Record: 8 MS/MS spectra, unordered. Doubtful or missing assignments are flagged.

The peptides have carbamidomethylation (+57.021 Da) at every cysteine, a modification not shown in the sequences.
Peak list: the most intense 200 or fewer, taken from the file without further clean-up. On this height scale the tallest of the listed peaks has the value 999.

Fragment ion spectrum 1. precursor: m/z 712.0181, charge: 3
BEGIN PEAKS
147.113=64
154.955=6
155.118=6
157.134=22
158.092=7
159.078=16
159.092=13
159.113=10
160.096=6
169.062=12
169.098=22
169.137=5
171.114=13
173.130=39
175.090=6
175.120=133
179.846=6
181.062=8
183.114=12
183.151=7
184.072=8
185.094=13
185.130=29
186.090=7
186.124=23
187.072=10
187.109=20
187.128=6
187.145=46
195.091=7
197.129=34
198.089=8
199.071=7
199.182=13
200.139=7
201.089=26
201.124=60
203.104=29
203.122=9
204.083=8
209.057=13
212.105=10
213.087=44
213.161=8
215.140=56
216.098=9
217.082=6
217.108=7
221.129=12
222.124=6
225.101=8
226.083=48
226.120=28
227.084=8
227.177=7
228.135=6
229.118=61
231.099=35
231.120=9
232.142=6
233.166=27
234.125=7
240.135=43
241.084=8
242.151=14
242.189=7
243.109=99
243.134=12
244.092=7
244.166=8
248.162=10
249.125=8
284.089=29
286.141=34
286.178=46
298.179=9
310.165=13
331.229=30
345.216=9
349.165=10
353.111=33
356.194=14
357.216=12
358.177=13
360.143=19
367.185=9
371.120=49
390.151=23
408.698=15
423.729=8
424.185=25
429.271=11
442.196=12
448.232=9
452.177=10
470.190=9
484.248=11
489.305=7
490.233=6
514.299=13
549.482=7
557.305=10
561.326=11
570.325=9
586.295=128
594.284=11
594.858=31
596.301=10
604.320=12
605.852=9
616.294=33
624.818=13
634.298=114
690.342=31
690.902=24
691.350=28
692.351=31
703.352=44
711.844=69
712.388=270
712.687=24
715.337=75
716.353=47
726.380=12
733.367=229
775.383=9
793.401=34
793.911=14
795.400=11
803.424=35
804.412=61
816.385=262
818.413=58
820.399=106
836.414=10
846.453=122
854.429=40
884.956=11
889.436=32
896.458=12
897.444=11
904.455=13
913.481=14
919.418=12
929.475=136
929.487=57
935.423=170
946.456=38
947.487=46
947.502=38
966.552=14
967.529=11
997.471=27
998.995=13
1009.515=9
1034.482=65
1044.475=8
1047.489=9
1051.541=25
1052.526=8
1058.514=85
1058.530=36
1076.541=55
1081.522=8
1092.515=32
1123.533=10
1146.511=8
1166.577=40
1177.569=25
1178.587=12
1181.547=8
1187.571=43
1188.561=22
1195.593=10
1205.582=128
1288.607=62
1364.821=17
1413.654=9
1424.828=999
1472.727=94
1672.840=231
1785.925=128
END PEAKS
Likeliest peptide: RFENSVITEEITEGD(-h2o)EKR
Assignment confidence: medium, 65%
Other possibilities: RFENSVITEEITEGDE(-h2o)KR, very low, 15%
The doubt is over which residue is modified.
Observed mass: 2133.032 Da
Annotated peaks (best match): 175.120 -> y1, 586.295 -> y5, 715.337 -> y6, 358.177 -> y6^2+, 816.385 -> y7, 408.698 -> y7^2+, 929.475 -> y8, 1058.514 -> y9, 1187.571 -> y10, 594.284 -> y10^2+, 1288.607 -> y11, 634.298 -> b5, 733.367 -> b6, 367.185 -> b6^2+, 846.453 -> b7, 423.729 -> b7^2+, 947.487 -> b8, 1076.541 -> b9, 1205.582 -> b10, 158.092 -> y1-17, 349.165 -> y6-18^2+, 692.351 -> y12-18^2+, 616.294 -> b5-18, 929.487 -> b8-18, 1058.530 -> b9-18, 284.089 -> int EGD(-h2o), 360.143 -> int TEE

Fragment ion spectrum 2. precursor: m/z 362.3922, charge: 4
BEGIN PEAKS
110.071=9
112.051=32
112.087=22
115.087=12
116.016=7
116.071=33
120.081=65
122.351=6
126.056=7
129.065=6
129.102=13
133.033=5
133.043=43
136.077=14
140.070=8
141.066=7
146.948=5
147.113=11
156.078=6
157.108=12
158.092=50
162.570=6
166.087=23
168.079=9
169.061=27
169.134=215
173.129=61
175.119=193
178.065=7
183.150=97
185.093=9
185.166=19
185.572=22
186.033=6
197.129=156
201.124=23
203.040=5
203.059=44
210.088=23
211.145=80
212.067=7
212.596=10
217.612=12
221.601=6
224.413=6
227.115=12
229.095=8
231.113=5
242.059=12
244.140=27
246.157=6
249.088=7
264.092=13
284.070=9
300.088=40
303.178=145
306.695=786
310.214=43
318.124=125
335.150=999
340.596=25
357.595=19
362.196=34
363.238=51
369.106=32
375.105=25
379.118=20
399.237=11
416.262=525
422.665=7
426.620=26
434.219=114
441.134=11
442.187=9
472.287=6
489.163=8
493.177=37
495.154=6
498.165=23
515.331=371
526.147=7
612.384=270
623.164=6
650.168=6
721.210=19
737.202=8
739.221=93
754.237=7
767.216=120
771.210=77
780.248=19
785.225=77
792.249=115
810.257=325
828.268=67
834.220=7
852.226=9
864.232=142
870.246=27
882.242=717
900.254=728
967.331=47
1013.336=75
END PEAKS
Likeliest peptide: EGDSVDGSDLVCR plus a calcium ion in place of two protons (+37.947 Da), site not determined
Assignment confidence: low, 40%
Observed mass: 1445.540 Da
Annotated peaks: 175.119 -> y1, 335.150 -> y2, 168.079 -> y2^2+, 434.219 -> y3, 217.612 -> y3^2+, 526.147 -> b5, 785.225 -> b8, 900.254 -> b9, 1013.336 -> b10, 157.108 -> y1-18, 158.092 -> y1-17, 318.124 -> y2-17, 623.164 -> b6-18, 767.216 -> b8-18, 882.242 -> b9-18, 112.087 -> immonium R-17, 133.043 -> immonium C(cam)

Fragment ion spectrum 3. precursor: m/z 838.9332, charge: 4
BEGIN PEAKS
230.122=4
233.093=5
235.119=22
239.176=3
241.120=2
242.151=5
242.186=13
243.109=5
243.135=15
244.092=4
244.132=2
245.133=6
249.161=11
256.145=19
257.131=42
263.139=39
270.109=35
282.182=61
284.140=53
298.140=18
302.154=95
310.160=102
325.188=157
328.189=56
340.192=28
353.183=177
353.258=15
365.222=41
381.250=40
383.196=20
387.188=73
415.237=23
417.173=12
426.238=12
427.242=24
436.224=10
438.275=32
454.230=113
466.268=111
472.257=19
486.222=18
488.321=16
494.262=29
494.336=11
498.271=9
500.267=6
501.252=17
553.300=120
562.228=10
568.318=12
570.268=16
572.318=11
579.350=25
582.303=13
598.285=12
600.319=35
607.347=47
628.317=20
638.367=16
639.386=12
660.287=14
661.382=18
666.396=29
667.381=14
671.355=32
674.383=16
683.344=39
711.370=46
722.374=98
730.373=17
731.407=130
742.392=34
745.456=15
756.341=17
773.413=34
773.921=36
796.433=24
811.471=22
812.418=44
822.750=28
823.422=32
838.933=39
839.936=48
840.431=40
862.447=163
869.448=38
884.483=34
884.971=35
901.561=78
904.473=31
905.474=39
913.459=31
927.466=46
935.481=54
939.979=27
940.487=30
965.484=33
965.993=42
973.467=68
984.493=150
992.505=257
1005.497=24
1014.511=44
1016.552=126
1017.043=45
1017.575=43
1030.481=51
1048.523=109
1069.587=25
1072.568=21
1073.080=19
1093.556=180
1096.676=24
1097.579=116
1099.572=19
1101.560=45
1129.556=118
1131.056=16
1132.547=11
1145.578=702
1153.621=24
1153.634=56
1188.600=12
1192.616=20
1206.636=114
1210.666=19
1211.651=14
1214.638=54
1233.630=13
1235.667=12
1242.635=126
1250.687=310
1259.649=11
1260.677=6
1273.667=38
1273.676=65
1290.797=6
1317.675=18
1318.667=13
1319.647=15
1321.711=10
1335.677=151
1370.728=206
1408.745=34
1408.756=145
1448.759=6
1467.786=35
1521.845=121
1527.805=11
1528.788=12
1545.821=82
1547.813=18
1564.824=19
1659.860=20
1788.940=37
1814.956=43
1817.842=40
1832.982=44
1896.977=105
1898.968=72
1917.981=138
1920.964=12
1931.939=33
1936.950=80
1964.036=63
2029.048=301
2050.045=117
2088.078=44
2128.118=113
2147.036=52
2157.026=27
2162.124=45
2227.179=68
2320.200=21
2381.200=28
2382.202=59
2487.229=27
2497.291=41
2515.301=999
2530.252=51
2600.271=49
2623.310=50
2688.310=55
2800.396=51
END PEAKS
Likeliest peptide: AVMLGGAAAQNILYSAGSNP(ox)IELTGNVDLEFAK isolated at M+2
Assignment confidence: high, 99%
Modified residues: oxidation on P20
Monoisotopic mass: 3349.6864 Da
Intensity explained: 16%
Observed mass: 3351.704 Da (M+2 peak)
Annotated peaks: 365.222 -> y3, 494.262 -> y4, 607.347 -> y5, 722.374 -> y6, 935.481 -> y8, 992.505 -> y9, 1093.556 -> y10, 1206.636 -> y11, 1335.677 -> y12, 1448.759 -> y13, 302.154 -> b3, 415.237 -> b4, 472.257 -> b5, 600.319 -> b7, 671.355 -> b8, 742.392 -> b9, 984.493 -> b11, 1097.579 -> b12, 1210.666 -> b13, 2530.252 -> b26, 1317.675 -> y12-18, 284.140 -> b3-18, 582.303 -> b7-18, 1069.587 -> a12

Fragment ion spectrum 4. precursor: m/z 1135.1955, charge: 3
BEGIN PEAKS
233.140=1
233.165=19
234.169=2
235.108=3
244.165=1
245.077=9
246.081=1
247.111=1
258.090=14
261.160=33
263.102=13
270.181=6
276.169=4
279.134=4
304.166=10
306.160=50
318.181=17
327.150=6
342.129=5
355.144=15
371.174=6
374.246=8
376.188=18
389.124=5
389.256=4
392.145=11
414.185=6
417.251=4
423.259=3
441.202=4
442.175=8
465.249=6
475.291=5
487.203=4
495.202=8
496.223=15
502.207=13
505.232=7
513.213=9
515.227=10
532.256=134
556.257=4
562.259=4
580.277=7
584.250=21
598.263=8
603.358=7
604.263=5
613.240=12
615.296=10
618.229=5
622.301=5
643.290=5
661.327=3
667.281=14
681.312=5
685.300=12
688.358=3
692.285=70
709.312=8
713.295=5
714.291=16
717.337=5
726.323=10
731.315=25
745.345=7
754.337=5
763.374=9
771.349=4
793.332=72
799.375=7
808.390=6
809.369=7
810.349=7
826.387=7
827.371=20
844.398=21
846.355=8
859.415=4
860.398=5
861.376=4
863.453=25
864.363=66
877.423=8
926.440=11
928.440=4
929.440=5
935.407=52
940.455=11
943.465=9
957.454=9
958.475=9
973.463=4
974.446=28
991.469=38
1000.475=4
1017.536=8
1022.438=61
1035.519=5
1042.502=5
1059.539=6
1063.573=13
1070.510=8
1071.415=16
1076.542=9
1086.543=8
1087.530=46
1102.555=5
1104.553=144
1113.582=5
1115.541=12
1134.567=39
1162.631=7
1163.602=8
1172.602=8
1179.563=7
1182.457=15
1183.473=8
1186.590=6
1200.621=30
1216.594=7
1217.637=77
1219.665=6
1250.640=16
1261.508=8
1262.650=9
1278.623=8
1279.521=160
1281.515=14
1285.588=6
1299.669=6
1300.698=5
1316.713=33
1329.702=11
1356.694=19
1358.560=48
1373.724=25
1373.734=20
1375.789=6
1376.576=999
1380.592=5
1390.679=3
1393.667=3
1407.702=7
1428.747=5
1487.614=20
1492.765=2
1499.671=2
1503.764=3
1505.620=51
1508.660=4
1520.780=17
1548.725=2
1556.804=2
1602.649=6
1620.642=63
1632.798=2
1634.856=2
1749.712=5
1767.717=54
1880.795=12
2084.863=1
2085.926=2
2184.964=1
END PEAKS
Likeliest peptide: FLITQCNNLIVGFLFDEPPCSAATCPEMR isolated at M+3
Assignment confidence: high, 99%
Modified residues: only the fixed ones
Monoisotopic mass: 3399.5760 Da
Intensity explained: 79%
Observed mass: 3402.565 Da (M+3 peak)
Annotated peaks: 306.160 -> y2, 532.256 -> y4, 692.285 -> y5, 793.332 -> y6, 864.363 -> y7, 935.407 -> y8, 1022.438 -> y9, 1182.457 -> y10, 1279.521 -> y11, 1376.576 -> y12, 1505.620 -> y13, 1620.642 -> y14, 1767.717 -> y15, 1880.795 -> y16, 2084.863 -> y18, 261.160 -> b2, 374.246 -> b3, 475.291 -> b4, 763.374 -> b6, 877.423 -> b7, 991.469 -> b8, 1104.553 -> b9, 1217.637 -> b10, 1316.713 -> b11, 1373.724 -> b12, 1520.780 -> b13, 515.227 -> y4-17, 846.355 -> y7-18, 1261.508 -> y11-18, 1358.560 -> y12-18, 1487.614 -> y13-18, 1602.649 -> y14-18, 1749.712 -> y15-18, 859.415 -> b7-18, 860.398 -> b7-17, 973.463 -> b8-18, 974.446 -> b8-17, 1086.543 -> b9-18, 1087.530 -> b9-17, 1200.621 -> b10-17, 1299.669 -> b11-17, 1356.694 -> b12-17, 1503.764 -> b13-17, 233.165 -> a2, 235.108 -> int FD-28, 245.077 -> int DE, 258.090 -> int PC, 263.102 -> int FD, 270.181 -> int IVG, 304.166 -> int VGF, 318.181 -> int GFL, 342.129 -> int DEP, 355.144 -> int PPC, 376.188 -> int LFD, 389.124 -> int CNN, 392.145 -> int FDE, 417.251 -> int IVGF, 442.175 -> int PPCS, 465.249 -> int GFLF, 502.207 -> int CNNL, 505.232 -> int LFDE, 513.213 -> int PPCSA, 584.250 -> int PPCSAA, 234.169 -> a2 13C, 246.081 -> int DE 13C

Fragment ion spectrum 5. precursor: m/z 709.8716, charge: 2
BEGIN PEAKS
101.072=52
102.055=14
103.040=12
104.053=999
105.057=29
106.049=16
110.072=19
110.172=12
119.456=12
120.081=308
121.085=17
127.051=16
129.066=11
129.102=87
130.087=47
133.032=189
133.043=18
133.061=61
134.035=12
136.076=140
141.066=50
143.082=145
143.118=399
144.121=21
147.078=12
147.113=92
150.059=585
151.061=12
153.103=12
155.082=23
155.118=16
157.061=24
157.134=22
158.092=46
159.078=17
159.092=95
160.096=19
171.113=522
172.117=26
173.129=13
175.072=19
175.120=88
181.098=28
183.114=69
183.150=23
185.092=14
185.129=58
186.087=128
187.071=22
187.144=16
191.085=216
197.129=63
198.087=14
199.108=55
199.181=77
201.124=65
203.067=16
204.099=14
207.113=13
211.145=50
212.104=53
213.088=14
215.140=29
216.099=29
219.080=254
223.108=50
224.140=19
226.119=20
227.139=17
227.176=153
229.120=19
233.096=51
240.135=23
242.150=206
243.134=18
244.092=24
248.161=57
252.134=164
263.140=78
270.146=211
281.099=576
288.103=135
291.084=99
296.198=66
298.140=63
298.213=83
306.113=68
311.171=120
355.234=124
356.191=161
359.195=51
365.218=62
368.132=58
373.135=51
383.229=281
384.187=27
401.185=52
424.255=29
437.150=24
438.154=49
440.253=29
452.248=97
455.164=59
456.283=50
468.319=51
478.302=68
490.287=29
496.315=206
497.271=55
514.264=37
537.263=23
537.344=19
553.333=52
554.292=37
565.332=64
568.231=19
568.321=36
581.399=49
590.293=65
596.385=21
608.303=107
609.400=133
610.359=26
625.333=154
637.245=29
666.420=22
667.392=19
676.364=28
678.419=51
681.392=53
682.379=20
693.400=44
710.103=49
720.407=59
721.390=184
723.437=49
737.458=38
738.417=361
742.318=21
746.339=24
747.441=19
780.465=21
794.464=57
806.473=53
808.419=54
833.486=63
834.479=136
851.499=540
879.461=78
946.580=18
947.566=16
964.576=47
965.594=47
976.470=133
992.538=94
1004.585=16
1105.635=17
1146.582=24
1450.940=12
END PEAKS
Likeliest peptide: GLANPTALLLSSMM
Assignment confidence: high, 99%
Modified residues: none
Monoisotopic mass: 1417.7309 Da
Intensity explained: 62%
Protein: Isocitrate dehydrogenase [NAD] subunit 2, mitochondrial (SMACR_00855, A0A8S9A8N9)
Observed mass: 1417.729 Da
Peptide ends: one end was not made by the enzyme
Annotated peaks: 150.059 -> y1, 281.099 -> y2, 368.132 -> y3, 455.164 -> y4, 171.113 -> b2, 242.150 -> b3, 356.191 -> b4, 554.292 -> b6, 625.333 -> b7, 738.417 -> b8, 851.499 -> b9, 964.576 -> b10, 437.150 -> y4-18, 153.103 -> b2-18, 224.140 -> b3-18, 537.263 -> b6-17, 608.303 -> b7-17, 720.407 -> b8-18, 721.390 -> b8-17, 833.486 -> b9-18, 834.479 -> b9-17, 946.580 -> b10-18, 947.566 -> b10-17, 143.118 -> a2, 147.078 -> int SS-28, 157.061 -> int SS-18, 157.134 -> int LA-28, 158.092 -> int AN-28, 173.129 -> int LS-28, 175.072 -> int SS, 181.098 -> int PT-18, 183.114 -> int LS-18, 185.129 -> int LA, 186.087 -> int AN, 191.085 -> int SM-28, 199.108 -> int PT, 199.181 -> int LL-28, 201.124 -> int LS, 212.104 -> int NP, 219.080 -> int SM, 227.176 -> int LL, 252.134 -> int PTA-18, 270.146 -> int PTA, 288.103 -> int SSM-18, 298.213 -> int ALL, 306.113 -> int SSM, 383.229 -> int PTAL, 384.187 -> int ANPT, 496.315 -> int PTALL, 609.400 -> int PTALLL, 104.053 -> immonium M, 105.057 -> immonium M 13C, 144.121 -> a2 13C, 151.061 -> y1 13C, 172.117 -> b2 13C

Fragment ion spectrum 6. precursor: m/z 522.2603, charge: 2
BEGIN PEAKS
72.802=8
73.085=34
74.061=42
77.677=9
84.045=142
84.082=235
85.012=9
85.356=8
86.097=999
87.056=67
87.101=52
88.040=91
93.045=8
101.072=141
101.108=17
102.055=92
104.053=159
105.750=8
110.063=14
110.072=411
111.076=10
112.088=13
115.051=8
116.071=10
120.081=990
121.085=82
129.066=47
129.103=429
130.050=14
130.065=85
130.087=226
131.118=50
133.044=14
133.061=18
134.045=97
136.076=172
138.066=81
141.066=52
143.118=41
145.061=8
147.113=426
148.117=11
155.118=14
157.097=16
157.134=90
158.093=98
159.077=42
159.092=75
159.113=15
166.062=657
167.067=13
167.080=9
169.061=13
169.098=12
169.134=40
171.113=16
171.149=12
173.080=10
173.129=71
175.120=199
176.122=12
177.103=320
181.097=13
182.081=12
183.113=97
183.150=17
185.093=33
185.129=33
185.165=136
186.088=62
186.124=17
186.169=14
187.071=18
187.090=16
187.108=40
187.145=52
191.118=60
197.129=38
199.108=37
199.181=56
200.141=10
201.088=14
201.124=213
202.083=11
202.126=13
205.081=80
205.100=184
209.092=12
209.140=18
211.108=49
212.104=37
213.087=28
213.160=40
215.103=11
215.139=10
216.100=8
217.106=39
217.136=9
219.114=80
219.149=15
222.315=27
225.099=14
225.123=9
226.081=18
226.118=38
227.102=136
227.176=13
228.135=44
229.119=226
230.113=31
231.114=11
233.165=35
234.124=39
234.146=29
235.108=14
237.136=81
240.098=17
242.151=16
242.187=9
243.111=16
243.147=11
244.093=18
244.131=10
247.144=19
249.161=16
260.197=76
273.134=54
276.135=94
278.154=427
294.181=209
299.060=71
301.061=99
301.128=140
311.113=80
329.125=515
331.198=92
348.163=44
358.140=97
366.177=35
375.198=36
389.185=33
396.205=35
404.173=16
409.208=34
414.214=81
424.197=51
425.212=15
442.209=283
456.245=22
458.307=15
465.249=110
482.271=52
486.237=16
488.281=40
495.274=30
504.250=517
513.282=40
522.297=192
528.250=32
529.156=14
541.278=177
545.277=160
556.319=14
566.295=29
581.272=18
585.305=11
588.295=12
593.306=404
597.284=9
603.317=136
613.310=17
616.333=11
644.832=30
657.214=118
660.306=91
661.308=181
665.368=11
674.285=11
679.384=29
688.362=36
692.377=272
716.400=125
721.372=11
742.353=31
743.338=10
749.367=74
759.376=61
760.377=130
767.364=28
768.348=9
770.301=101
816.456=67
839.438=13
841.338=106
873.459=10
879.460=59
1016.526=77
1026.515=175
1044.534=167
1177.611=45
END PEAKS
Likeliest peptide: HVEVQVFAD
Assignment confidence: medium, 80%
Observed mass: 1042.506 Da
Annotated peaks: 134.045 -> y1, 205.081 -> y2, 237.136 -> b2, 366.177 -> b3, 465.249 -> b4, 593.306 -> b5, 692.377 -> b6, 839.438 -> b7, 187.071 -> y2-18, 661.308 -> y6-17, 348.163 -> b3-18, 209.140 -> a2, 84.045 -> immonium E-18, 88.040 -> immonium D, 101.072 -> immonium Q, 102.055 -> immonium E, 110.072 -> immonium H, 120.081 -> immonium F, 111.076 -> immonium H 13C, 121.085 -> immonium F 13C

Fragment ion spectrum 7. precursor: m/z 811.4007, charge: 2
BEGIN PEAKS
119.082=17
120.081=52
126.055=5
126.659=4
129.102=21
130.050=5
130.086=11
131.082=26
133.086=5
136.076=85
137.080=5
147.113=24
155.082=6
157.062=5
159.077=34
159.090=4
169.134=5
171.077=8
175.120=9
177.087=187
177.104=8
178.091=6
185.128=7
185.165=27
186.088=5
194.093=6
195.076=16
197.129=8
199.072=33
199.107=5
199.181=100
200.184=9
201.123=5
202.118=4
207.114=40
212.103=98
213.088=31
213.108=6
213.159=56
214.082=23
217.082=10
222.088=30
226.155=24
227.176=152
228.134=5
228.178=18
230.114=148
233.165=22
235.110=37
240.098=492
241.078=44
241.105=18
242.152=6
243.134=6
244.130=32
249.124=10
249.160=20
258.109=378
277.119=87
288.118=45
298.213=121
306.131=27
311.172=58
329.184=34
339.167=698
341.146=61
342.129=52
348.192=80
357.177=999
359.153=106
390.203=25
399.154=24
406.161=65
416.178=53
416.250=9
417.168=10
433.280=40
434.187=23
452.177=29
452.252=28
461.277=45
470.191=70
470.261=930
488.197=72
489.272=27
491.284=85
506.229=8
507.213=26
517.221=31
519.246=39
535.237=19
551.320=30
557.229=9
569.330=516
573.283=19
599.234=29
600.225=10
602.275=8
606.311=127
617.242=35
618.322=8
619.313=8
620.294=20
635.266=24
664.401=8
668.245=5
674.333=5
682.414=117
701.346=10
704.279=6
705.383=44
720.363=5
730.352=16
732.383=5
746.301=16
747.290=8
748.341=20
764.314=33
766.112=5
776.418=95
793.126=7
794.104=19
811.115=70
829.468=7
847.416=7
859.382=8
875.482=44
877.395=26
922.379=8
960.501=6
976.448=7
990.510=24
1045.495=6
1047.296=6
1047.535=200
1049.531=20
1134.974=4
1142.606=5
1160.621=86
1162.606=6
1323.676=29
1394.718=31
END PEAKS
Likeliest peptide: (fo)-AGTVLVLFEETQESA
Assignment confidence: fairly high, 90%
Modified residues: formylation on the N-terminus
Monoisotopic mass: 1620.7883 Da
Intensity explained: 64%
Protein: Uncharacterized protein (SMACR_01282, A0A8S8ZXI4)
Observed mass: 1620.787 Da
Annotated peaks: 177.087 -> y2, 306.131 -> y3, 434.187 -> y4, 535.237 -> y5, 157.062 -> b2, 258.109 -> b3, 357.177 -> b4, 470.261 -> b5, 569.330 -> b6, 682.414 -> b7, 159.077 -> y2-18, 288.118 -> y3-18, 416.178 -> y4-18, 517.221 -> y5-18, 922.379 -> y8-18, 240.098 -> b3-18, 339.167 -> b4-18, 452.252 -> b5-18, 551.320 -> b6-18, 664.401 -> b7-18, 230.114 -> a3, 329.184 -> a4, 185.165 -> int VL-28, 199.072 -> int ES-18, 201.123 -> int TV, 213.159 -> int VL, 217.082 -> int ES, 249.124 -> int FE-28, 277.119 -> int FE, 390.203 -> int LFE, 406.161 -> int FEE, 488.197 -> int EETQ, 489.272 -> int VLFE, 507.213 -> int FEET, 519.246 -> int LFEE, 120.081 -> immonium F, 178.091 -> y2 13C

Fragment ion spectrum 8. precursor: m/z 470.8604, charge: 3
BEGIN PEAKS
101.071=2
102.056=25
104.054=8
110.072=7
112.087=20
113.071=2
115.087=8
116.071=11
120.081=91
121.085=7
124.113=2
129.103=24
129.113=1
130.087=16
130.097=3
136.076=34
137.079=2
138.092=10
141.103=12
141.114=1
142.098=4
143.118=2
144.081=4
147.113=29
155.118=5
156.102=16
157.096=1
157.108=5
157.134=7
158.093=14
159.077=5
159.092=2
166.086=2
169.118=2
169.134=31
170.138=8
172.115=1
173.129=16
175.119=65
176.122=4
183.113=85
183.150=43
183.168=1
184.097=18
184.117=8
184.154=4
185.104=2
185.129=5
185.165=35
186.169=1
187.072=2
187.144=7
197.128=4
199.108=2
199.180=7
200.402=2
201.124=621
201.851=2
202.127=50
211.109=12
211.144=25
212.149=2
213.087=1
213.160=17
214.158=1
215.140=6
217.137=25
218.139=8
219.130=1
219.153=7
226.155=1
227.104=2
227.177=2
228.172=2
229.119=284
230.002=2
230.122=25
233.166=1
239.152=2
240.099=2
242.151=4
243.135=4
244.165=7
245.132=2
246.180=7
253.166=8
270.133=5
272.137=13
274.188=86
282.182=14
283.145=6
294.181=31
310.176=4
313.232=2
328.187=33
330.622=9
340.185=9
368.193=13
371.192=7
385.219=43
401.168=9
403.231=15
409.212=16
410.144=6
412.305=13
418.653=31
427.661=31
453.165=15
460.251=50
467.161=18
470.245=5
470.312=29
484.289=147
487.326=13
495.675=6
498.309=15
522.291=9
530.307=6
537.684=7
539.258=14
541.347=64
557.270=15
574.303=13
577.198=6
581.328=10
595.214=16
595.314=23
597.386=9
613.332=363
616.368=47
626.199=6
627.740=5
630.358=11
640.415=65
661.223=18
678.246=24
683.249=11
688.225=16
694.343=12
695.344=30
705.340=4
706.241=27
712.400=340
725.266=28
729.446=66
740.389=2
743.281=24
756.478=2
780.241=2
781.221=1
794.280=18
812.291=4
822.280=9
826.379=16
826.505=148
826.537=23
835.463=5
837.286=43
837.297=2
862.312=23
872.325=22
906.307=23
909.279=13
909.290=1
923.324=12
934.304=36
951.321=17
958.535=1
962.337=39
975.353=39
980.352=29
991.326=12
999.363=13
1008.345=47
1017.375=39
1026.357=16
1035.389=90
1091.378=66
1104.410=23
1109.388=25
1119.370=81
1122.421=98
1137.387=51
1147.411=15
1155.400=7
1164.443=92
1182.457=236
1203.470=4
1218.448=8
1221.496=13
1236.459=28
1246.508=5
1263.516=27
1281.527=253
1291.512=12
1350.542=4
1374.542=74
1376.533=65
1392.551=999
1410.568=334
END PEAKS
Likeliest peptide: EVFYEMNGEVR with a calcium ion in place of two protons (+37.947 Da); the site is not settled
Assignment confidence: fairly high, 90%
Protein: Pyruvate carboxylase (SMACR_05967, A0A8S8ZUM7)
Observed mass: 1409.559 Da
Annotated peaks: 175.119 -> y1, 274.188 -> y2, 403.231 -> y3, 460.251 -> y4, 705.340 -> y6, 872.325 -> y7, 1035.389 -> y8, 1182.457 -> y9, 1281.527 -> y10, 229.119 -> b2, 706.241 -> b5, 837.286 -> b6, 951.321 -> b7, 1008.345 -> b8, 1137.387 -> b9, 1236.459 -> b10, 157.108 -> y1-18, 158.093 -> y1-17, 385.219 -> y3-18, 557.270 -> y5-17, 427.661 -> y7-18^2+, 1017.375 -> y8-18, 1164.443 -> y9-18, 1263.516 -> y10-18, 211.109 -> b2-18, 688.225 -> b5-18, 934.304 -> b7-17, 991.326 -> b8-17, 1119.370 -> b9-18, 1218.448 -> b10-18, 102.056 -> a1, 201.124 -> a2, 678.246 -> a5, 923.324 -> a7, 980.352 -> a8, 1109.388 -> a9, 1410.568 -> prec, 577.198 -> int VFYE(ca), 104.054 -> immonium M, 112.087 -> immonium R-17, 120.081 -> immonium F, 129.113 -> immonium R, 136.076 -> immonium Y, 121.085 -> immonium F 13C, 137.079 -> immonium Y 13C, 176.122 -> y1 13C, 202.127 -> a2 13C, 230.122 -> b2 13C

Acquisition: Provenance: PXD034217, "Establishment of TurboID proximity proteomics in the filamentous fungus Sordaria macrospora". Species: Sordaria macrospora. Proteins were subjected to digestion with trypsin. The mass spectrometer used for acquisition was Q Exactive HF. Processing: isotope clusters collapsed and converted to charge 1; other peaks left as measured.